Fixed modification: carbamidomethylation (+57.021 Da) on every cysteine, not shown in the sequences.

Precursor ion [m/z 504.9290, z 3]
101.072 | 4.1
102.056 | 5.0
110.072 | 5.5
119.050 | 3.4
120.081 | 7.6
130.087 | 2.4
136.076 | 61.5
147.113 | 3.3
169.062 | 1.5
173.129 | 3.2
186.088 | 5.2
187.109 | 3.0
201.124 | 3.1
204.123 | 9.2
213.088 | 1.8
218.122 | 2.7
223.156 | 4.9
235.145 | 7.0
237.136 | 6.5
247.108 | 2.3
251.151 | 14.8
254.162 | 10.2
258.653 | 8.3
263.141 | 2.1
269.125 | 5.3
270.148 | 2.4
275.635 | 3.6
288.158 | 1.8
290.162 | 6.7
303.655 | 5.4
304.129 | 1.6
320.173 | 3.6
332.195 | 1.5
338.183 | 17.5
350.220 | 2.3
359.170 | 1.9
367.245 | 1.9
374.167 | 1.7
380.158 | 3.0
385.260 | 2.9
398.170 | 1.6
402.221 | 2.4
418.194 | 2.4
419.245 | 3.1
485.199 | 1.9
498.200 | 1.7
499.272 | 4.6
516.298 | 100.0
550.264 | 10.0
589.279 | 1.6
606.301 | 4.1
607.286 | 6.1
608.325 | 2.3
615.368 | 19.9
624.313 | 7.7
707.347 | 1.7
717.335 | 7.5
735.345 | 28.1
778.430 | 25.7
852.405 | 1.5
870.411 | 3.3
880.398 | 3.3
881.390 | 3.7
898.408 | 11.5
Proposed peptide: HLSPDGQYVPRIM 0.99
Elemental formula: C67H105N19O19S
Calculated mass: 1511.7555 Da
Explained intensity: 78%
Cleavages seen: 10 of 12
From protein: Anterior gradient protein 2 homolog (AGR2, O95994)
Position in protein: 117-129
Protein's organism: Homo sapiens
Observed mass: 1511.765 Da
Order not shown by the fragments: H1-L2, I12-M13
Interpreted peaks:
101.072 | 4.1 = imm(Q)
102.056 | 5.0 = ?
110.072 | 5.5 = imm(H)
119.050 | 3.4 = ?
120.081 | 7.6 = ?
130.087 | 2.4 = ?
136.076 | 61.5 = imm(Y)
147.113 | 3.3 = ?
169.062 | 1.5 = ?
173.129 | 3.2 = internal LS-28
186.088 | 5.2 = internal GQ
187.109 | 3.0 = ?
201.124 | 3.1 = internal LS
204.123 | 9.2 = ?
213.088 | 1.8 = internal PD
218.122 | 2.7 = b4(2+)
223.156 | 4.9 = a2
235.145 | 7.0 = ?
237.136 | 6.5 = ?
247.108 | 2.3 = ?
251.151 | 14.8 = b2
254.162 | 10.2 = internal PR
258.653 | 8.3 = y4(2+)
263.141 | 2.1 = y2
269.125 | 5.3 = ?
270.148 | 2.4 = ?
275.635 | 3.6 = b5(2+)
288.158 | 1.8 = ?
290.162 | 6.7 = ?
303.655 | 5.4 = ?
304.129 | 1.6 = ?
320.173 | 3.6 = b3-18
332.195 | 1.5 = ?
338.183 | 17.5 = b3
350.220 | 2.3 = ?
359.170 | 1.9 = b7-18(2+)
367.245 | 1.9 = internal PRI
374.167 | 1.7 = ?
380.158 | 3.0 = ?
385.260 | 2.9 = ?
398.170 | 1.6 = internal PDGQ
402.221 | 2.4 = y3-17
418.194 | 2.4 = ?
419.245 | 3.1 = y3
485.199 | 1.9 = ?
498.200 | 1.7 = ?
499.272 | 4.6 = y4-17
516.298 | 100.0 = y4
550.264 | 10.0 = b5
589.279 | 1.6 = b6-18
606.301 | 4.1 = ?
607.286 | 6.1 = b6
608.325 | 2.3 = ?
615.368 | 19.9 = y5
624.313 | 7.7 = ?
707.347 | 1.7 = a7
717.335 | 7.5 = b7-18
735.345 | 28.1 = b7
778.430 | 25.7 = y6
852.405 | 1.5 = ?
870.411 | 3.3 = a8
880.398 | 3.3 = b8-18
881.390 | 3.7 = b8-17
898.408 | 11.5 = b8

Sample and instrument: The sample derives from Homo sapiens. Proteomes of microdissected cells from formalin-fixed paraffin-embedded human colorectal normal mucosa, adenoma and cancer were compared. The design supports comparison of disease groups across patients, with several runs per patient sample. Sample details: material: colorectal tissue, microdissected cells (FFPE); clinical group: adenoma. Fragmentation type: HCD.